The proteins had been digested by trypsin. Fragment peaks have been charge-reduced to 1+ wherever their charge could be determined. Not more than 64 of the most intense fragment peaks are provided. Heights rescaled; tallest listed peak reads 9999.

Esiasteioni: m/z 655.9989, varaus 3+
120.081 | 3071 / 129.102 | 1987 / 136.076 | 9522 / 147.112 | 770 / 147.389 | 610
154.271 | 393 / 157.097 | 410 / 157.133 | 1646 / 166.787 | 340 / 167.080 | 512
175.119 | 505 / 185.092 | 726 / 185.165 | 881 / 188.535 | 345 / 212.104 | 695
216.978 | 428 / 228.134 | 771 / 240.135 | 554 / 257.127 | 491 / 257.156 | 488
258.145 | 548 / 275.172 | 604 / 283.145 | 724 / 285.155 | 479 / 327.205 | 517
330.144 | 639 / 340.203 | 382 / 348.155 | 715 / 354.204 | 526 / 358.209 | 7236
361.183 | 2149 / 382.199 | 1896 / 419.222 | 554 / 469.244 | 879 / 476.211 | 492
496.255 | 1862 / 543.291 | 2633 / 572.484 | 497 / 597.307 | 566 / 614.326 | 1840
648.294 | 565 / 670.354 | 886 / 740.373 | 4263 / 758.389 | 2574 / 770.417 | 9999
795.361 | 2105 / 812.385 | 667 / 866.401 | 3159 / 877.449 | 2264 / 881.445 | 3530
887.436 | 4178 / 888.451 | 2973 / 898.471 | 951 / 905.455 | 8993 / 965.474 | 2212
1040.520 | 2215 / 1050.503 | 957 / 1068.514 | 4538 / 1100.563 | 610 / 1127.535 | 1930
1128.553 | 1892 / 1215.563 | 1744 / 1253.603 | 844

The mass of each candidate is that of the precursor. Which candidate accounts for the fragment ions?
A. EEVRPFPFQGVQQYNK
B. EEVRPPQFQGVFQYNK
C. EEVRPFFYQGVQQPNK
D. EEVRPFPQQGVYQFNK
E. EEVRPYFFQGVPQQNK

Which one? C, EEVRPFFYQGVQQPNK. b and y ions matched in the spectrum: 2 for A, 1 for B, 9 for C, 2 for D and 6 for E.

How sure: secure
Annotation:
- y7, 770.417
- Y immonium, 136.076
- b7, 905.455
- y3, 358.209
- b8, 1068.514
- b6-H2O, 740.373
- b7-H2O, 887.436
- y8-NH3, 881.445
- F immonium, 120.081
- b6, 758.389
- a8, 1040.520
- y1-H2O, 129.102
- b4-H2O, 496.255
- y5, 614.326
- b8-H2O, 1050.503
- y8, 898.471
- y4-NH3, 469.244
- b10, 1253.603
- int. VQ, 228.134
- y1, 147.112
- int. PN, 212.104
- y5-NH3, 597.307
- int. QQ, 257.127
- int. QGV, 285.155
- int. GV, 157.097